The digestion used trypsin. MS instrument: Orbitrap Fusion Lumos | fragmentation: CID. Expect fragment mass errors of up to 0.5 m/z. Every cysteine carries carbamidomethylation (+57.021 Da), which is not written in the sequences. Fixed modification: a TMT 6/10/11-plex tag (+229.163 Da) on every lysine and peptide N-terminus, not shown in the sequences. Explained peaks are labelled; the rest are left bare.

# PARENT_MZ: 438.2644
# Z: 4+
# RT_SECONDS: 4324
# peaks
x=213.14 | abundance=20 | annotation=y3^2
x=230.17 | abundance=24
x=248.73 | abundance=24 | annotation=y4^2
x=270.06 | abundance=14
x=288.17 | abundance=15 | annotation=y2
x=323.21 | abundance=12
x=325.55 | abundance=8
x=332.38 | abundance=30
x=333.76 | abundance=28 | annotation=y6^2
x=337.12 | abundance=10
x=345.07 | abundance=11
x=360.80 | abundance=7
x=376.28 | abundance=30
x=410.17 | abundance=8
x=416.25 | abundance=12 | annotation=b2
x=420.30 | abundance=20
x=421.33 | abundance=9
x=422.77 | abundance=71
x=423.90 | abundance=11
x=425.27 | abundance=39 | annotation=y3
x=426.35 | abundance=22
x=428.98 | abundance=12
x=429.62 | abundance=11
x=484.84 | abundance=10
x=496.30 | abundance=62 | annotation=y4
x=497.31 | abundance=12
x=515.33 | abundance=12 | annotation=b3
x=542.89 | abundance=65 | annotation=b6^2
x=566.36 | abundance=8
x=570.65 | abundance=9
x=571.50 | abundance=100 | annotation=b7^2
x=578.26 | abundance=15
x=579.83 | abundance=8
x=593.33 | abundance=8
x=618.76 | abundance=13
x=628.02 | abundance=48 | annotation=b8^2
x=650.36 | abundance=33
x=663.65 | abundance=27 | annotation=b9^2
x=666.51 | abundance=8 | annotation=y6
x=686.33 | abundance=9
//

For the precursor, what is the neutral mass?
Taking the proton mass 1.00728 off the m/z and then multiplying by 4 gives 1749.028 Da.

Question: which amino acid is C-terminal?
The residue is arginine (R).

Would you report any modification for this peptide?
Nope.

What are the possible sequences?
1. DAVKPDGIAHIR | 0.99

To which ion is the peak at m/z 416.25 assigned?
mz=416.25; ion=b2; description=the first 2 residues (DA), charge 1+

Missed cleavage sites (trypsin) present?
It has none.